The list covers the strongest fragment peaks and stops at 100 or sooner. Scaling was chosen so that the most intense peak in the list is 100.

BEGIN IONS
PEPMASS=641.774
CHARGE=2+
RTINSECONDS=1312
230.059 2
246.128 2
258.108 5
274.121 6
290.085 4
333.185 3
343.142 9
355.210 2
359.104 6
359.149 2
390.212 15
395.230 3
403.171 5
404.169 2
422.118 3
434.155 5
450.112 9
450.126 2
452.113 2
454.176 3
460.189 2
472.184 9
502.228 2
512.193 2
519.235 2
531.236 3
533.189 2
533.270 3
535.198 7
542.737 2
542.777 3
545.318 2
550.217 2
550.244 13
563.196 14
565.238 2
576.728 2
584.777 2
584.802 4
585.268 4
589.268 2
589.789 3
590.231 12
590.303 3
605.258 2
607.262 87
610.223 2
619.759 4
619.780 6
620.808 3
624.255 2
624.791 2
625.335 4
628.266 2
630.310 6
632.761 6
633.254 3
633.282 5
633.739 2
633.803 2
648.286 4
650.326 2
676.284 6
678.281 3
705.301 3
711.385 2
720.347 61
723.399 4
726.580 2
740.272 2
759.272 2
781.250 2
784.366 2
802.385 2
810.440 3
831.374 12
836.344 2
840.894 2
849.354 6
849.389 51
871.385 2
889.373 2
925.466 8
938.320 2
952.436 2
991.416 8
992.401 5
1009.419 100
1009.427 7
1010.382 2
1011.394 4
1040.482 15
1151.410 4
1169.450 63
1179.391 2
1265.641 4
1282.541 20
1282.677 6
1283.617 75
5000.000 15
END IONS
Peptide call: LC(+57.02)C(+57.02)ELGC(+57.02)GTGR (prob. 50%) / IC(+57.02)C(+57.02)ELGC(+57.02)GTGR (prob. 50%)
These differ only by I and L, which have the same mass.
Fragment assignments (best match): 1009.419 y9 | 607.262 y6 | 1169.450 y10 | 720.347 y7 | 849.389 y8 | 1282.541 p | 390.212 y4 | 563.196 b4 | 550.244 y5 | 590.231 y6-NH3 | 831.374 y8-H2O | 450.112 int. C(+57.02)C(+57.02)E | 991.416 y9-H2O | 535.198 a4 | 274.121 b2 | 632.761 p-H2O²⁺ | 676.284 b5 | 434.155 b3 | 992.401 y9-NH3 | 648.286 a5 | 633.254 p-NH3²⁺ | 333.185 y3 | 460.189 int. C(+57.02)ELG | 246.128 a2

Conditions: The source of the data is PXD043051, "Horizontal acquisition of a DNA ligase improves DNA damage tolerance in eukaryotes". Taxonomy: Adineta vaga. Conditions of this sample: material: whole animal soluble protein extract. Digestion enzyme: trypsin. The mass spectrometer used for acquisition was timsTOF Pro.